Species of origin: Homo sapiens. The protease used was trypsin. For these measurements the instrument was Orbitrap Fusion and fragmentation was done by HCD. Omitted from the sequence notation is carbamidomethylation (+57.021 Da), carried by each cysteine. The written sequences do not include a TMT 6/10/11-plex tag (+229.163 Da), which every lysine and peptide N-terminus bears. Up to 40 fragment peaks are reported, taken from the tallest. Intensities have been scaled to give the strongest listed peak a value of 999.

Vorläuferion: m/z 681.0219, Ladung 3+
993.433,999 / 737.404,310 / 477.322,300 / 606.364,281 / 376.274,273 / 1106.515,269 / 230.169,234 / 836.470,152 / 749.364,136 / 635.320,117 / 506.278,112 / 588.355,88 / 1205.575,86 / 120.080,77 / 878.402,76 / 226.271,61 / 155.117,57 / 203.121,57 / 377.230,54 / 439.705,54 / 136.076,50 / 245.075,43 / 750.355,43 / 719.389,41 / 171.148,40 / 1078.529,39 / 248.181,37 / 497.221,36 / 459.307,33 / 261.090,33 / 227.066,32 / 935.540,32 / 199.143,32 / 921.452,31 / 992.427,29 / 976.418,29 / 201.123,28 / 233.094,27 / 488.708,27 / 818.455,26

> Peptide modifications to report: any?
The answer is no.

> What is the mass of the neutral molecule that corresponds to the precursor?
2040.044 Da, from (m/z − 1.00728) × 3.

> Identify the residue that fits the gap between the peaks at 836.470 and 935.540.
The separation is 99.070, consistent with valine (V) at residue mass 99.068.

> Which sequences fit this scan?
FEENEDIVVMETK (confidence 99%)

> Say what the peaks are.
120.080	F immonium
171.148	internal VV-28
199.143	internal VV
227.066	internal ED-18
230.169	tag ion
233.094	internal ME-28
245.075	internal ED
261.090	internal ME
376.274	y1
459.307	y2-18
477.322	y2
506.278	b2
588.355	y3-18
606.364	y3
635.320	b3
719.389	y4-18
737.404	y4
749.364	b4
818.455	y5-18
836.470	y5
878.402	b5
935.540	y6
993.433	b6
1078.529	a7
1106.515	b7
1205.575	b8